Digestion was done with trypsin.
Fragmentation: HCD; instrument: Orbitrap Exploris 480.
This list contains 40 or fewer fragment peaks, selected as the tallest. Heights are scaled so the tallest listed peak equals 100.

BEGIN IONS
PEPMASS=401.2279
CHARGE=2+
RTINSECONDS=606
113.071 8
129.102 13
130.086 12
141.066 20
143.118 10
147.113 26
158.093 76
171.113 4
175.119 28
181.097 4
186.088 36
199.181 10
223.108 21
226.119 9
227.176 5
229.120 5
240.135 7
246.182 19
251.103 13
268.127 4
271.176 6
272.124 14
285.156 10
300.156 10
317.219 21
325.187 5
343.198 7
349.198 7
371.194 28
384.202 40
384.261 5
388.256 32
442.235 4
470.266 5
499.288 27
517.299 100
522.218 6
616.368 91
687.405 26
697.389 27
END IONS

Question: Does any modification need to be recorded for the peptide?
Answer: Modifications to report: none.

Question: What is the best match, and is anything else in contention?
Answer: NAVEAAVK
ID confidence: 99%

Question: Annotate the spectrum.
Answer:
129.102,y_1-H2O
130.086,y_1-NH3
143.118,internal AV-CO
147.113,y_1
158.093,a_2
171.113,internal AV
186.088,b_2
229.120,internal VE
246.182,y_2
268.127,b_3-NH3
272.124,internal EAA
285.156,b_3
300.156,internal AVE
317.219,y_3
371.194,internal AVEA
388.256,y_4
499.288,y_5-H2O
517.299,y_5
616.368,y_6
687.405,y_7

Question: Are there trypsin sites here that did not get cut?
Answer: None present.